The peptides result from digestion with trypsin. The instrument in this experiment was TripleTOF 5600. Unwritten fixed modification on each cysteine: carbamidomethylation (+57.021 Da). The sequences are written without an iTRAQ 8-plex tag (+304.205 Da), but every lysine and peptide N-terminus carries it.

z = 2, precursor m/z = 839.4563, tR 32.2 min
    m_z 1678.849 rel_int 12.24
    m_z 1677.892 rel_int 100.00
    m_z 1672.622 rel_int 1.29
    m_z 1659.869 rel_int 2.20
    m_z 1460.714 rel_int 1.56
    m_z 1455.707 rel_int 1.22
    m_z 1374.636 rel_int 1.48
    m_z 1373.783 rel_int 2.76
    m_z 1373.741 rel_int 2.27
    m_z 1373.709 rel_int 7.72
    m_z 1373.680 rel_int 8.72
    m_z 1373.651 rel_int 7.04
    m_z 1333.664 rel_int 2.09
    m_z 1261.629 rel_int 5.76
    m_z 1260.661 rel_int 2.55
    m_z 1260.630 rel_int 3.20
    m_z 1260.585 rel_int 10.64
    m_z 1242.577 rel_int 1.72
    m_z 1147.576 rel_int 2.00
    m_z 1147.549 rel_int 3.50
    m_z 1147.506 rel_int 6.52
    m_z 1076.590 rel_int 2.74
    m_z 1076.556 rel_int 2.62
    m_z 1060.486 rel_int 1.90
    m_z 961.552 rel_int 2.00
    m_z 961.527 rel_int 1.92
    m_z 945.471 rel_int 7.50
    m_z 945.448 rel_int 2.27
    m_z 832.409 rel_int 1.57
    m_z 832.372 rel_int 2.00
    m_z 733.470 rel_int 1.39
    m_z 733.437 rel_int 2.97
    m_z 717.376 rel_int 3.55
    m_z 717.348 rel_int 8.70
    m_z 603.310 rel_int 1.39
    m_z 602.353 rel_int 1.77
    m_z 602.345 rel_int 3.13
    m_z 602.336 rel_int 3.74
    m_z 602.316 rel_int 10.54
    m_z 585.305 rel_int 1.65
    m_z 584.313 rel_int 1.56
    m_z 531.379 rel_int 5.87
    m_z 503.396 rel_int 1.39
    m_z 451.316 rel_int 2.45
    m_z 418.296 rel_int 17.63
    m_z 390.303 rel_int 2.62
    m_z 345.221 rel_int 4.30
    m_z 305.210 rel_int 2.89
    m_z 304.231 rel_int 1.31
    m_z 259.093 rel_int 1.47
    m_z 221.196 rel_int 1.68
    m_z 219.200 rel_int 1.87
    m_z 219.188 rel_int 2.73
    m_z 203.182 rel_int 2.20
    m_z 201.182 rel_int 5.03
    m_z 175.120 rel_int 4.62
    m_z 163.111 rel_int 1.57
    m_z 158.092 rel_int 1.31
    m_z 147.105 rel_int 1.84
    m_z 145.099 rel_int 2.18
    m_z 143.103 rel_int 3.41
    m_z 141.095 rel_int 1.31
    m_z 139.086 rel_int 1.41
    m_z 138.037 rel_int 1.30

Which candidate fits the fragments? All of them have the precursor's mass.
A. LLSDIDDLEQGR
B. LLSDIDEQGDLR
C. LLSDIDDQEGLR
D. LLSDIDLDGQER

LLSDIDDQEGLR, listed as C. Matched b and y ions by option: 13 for A, 11 for B, 15 for C and 11 for D.

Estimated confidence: very high
What each peak is: 1677.89 [precursor], 418.30 [b1], 1260.59 [y11], 602.32 [y5], 1373.68 [b10-NH3], 717.35 [y6], 945.47 [y8], 1147.51 [y10], 531.38 [b2], 175.12 [y1], 345.22 [y3], 733.44 [b4], 305.21 [whole tag], 1076.59 [b7], 390.30 [a1], 1333.66 [b9], 961.55 [b6], 832.37 [y7], 1060.49 [y9], 1242.58 [y11-H2O], 585.31 [y5-NH3], 584.31 [y5-H2O], 503.40 [a2], 158.09 [y1-NH3]